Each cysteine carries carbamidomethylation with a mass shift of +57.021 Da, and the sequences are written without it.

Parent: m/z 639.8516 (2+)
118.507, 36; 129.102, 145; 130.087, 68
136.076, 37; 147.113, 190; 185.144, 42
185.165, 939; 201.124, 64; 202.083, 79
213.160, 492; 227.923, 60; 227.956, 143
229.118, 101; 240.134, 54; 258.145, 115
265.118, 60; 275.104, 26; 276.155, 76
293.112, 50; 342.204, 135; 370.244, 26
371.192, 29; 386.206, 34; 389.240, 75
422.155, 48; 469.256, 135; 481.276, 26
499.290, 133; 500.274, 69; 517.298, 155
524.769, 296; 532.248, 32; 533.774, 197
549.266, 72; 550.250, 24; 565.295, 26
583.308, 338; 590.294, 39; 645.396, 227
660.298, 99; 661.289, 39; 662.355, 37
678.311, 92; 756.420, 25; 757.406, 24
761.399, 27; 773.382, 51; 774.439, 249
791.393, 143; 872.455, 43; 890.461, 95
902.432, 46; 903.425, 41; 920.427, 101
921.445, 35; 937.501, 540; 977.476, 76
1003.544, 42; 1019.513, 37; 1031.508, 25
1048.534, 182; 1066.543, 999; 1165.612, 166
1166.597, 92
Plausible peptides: {"IVEYEKQLEK": "99%"}
PTMs: none
Monoisotopic mass: 1277.6867 Da
Bond coverage: 9 of 9
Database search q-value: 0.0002
Source protein: ATP synthase peripheral stalk subunit d, mitochondrial (ATP5H, G5BND2)
Taxon: Heterocephalus glaber
Fragment assignments:
ion	m/z
y1	147.113
y2	276.155
y3	389.240
y4	517.298
y5	645.396
y6	774.439
y7	937.501
y7^2	469.256
y8	1066.543
y8^2	533.774
y9	1165.612
y9^2	583.308
b2	213.160
b3	342.204
b7	890.461
b8	1003.544
y1-H2O	129.102
y1-NH3	130.087
y2-H2O	258.145
y4-H2O	499.290
y4-NH3	500.274
y6-H2O	756.420
y6-NH3	757.406
y8-H2O	1048.534
y8-H2O^2	524.769
b7-H2O	872.455
a2	185.165
internal VE-CO	201.124
internal VE	229.118
internal EY-CO	265.118
internal EY-H2O	275.104
internal EY	293.112
internal KQL	370.244
internal QLE	371.192
internal EKQ	386.206
internal EYE	422.155
internal YEKQ	549.266
internal EYEK	550.250
Imm-Y	136.076

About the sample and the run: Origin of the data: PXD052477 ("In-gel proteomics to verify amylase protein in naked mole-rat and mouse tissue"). Organisms in this study: Mus musculus and Heterocephalus glaber. Sample conditions: extract: in-gel tryptic digest. Enzyme used for proteolysis: trypsin. Spectra from Orbitrap Exploris 480, fragmentation method HCD.